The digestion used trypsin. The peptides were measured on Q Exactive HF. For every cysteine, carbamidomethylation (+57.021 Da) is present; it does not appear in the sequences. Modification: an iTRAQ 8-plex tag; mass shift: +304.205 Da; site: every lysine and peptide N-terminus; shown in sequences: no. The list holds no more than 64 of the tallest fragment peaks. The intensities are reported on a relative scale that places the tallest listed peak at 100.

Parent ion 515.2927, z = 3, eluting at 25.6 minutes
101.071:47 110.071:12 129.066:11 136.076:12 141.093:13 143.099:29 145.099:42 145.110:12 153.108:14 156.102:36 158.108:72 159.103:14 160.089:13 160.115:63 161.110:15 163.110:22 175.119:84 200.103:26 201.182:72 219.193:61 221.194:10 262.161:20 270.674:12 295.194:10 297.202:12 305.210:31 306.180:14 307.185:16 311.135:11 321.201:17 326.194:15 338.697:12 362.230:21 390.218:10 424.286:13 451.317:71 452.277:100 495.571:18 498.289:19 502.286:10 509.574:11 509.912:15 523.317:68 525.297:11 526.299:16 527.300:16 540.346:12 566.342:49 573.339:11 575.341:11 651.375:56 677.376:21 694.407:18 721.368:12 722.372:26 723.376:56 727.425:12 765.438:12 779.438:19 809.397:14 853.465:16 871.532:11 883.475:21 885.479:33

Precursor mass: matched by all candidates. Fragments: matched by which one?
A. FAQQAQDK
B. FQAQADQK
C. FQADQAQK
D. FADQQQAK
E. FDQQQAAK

Final answer: A, FAQQAQDK. b and y ions matched: 8 for A, 6 for B, 3 for C, 3 for D and 3 for E.

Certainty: 99%
Peak labels: 101.071 [immonium Q], 305.210 [tag ion], 338.697 [y_3-H2O^2], 424.286 [a_1], 451.317 [y_1], 452.277 [b_1], 523.317 [b_2], 566.342 [y_2], 651.375 [b_3], 677.376 [y_3-NH3], 694.407 [y_3], 765.438 [y_4], 779.438 [b_4]